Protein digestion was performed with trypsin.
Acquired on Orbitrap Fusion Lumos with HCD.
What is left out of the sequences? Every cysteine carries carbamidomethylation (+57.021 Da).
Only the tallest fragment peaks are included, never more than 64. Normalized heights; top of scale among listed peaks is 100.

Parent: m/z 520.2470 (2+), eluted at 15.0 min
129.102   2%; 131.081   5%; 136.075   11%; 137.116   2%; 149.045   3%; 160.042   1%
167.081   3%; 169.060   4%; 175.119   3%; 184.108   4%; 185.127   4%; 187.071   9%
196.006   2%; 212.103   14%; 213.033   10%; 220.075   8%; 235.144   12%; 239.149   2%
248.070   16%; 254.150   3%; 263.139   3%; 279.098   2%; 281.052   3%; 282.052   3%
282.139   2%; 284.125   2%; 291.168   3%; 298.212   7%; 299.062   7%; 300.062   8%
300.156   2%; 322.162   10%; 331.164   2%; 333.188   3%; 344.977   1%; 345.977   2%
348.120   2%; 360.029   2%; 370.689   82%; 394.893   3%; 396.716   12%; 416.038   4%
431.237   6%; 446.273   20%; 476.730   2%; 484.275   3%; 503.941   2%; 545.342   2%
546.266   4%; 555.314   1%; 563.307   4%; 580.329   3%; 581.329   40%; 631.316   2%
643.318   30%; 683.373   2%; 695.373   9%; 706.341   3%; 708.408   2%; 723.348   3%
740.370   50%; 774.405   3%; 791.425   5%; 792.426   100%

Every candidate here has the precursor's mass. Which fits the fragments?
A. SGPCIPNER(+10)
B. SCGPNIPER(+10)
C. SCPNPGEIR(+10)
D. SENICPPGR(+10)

C, namely SCPNPGEIR(+10). b and y ions that find a matching peak: 3 for A, 5 for B, 10 for C and 2 for D.

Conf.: confident
Fragment assignments:
185.127	y(1)
220.075	a(2)
248.070	b(2)
284.125	PGE internal
291.168	y(5)^2
298.212	y(2)
300.156	GEI internal
396.716	y(7)^2
476.730	y(8)^2
484.275	y(4)
581.329	y(5)
695.373	y(6)
792.426	y(7)